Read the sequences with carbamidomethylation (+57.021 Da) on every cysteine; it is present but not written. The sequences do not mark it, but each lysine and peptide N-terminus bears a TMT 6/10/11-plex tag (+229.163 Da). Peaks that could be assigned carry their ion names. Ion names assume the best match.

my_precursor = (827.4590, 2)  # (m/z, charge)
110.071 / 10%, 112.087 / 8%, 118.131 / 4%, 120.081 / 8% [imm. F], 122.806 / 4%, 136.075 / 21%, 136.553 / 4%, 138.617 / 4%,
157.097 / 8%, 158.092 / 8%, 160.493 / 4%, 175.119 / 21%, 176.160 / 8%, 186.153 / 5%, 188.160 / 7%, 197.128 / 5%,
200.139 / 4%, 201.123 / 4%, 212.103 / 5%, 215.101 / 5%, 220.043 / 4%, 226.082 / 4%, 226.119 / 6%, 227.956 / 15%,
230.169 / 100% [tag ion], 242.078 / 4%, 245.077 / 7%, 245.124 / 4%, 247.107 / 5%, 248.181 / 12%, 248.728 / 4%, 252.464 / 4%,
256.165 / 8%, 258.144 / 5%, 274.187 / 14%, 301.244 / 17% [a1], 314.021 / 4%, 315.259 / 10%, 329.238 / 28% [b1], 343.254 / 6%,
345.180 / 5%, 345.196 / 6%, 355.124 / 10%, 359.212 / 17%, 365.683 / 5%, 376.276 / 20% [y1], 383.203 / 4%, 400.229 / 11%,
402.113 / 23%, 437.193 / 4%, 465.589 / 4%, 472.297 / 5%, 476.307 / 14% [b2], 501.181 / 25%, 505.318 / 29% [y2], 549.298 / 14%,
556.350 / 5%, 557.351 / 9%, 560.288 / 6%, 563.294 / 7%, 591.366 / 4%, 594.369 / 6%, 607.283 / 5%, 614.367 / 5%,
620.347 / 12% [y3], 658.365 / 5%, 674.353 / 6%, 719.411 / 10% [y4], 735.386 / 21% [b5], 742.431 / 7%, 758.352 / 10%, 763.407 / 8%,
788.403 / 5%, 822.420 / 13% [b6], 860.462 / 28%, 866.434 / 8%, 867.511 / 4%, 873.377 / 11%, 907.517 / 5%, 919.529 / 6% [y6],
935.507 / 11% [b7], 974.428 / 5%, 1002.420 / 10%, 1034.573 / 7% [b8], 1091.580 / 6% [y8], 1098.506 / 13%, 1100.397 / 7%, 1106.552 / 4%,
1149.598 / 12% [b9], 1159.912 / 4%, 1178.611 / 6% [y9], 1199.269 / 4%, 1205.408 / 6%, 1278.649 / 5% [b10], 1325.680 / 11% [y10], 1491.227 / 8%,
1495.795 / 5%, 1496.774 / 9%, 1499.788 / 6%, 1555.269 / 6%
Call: VFSGDSIVDEK
Confidence: 99%
PTMs: only the fixed ones
Chemical formula: C68[13C]8H122N14[15N]2O24
Calculated mass: 1652.9027 Da
Precursor error: +0.5 ppm
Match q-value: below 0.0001
From protein: Imaginal disk growth factor 6 (Idgf6, Q23997)
Protein positions: 188-198
Residues the ladder does not order: G4-D5

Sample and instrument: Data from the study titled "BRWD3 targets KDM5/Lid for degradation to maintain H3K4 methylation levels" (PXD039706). Organism: Drosophila melanogaster. Enzyme used for proteolysis: trypsin. Which instrument and fragmentation? Orbitrap Fusion and HCD.